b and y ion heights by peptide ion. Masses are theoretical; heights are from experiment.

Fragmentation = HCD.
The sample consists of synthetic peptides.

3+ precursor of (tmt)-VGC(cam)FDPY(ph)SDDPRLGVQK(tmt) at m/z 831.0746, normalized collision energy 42
329.2386/10 "b1",
376.2757/12 "y1",
386.2601/5 "b2",
465.3083/2 "y6(2+)",
504.3343/8 "y2",
513.8347/100 "y7(2+)",
546.2907/7 "b3",
603.4027/5 "y3",
660.4242/9 "y4",
693.3591/3 "b4",
773.5082/9 "y5",
808.3861/32 "b5",
1026.6621/5 "y7",
1465.5544/2 "b10"

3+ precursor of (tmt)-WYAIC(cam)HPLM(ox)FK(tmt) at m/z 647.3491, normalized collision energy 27
335.6934/3 "y3(2+)",
376.2757/14 "y1",
392.2354/3 "y4(2+)",
416.2495/6 "b1",
440.7618/100 "y5(2+)",
509.2913/10 "y6(2+)",
523.3442/21 "y2",
530.7654/37 "b6(2+)",
579.2918/8 "b7(2+)",
589.3066/3 "y7(2+)",
635.8339/18 "b8(2+)",
650.3500/10 "b3",
670.3796/20 "y3",
709.3516/6 "b9(2+)",
762.8989/2 "y10(2+)",
763.4340/16 "b4",
782.8857/1 "b10(2+)",
880.5164/18 "y5",
923.4647/21 "b5",
1060.5236/16 "b6"

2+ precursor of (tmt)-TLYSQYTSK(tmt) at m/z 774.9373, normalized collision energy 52
331.2179/100 "b1",
376.2757/12 "y1",
444.3019/35 "b2",
463.3078/10 "y2",
564.3555/6 "y3",
607.3653/13 "b3",
694.3973/6 "b4",
727.4188/2 "y4",
822.4559/2 "b5"

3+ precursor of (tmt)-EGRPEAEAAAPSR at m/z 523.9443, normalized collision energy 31
175.1190/34 "y1",
215.6241/1 "y4(2+)",
286.6713/30 "b3(2+)",
335.1977/1 "b4(2+)",
359.2128/17 "b1",
399.7190/24 "b5(2+)",
416.2343/2 "b2",
430.2408/10 "y4",
435.2375/5 "b6(2+)",
499.7589/28 "b7(2+)",
501.2780/19 "y5",
535.2774/10 "b8(2+)",
570.7960/29 "b9(2+)",
572.3151/32 "y6",
606.3145/100 "b10(2+)",
654.8409/5 "b11(2+)",
698.3569/40 "b12(2+)",
701.3577/14 "y7",
772.3948/18 "y8",
901.4374/2 "y9",
998.5104/18 "b7",
1140.5847/2 "b9",
1211.6218/4 "b10"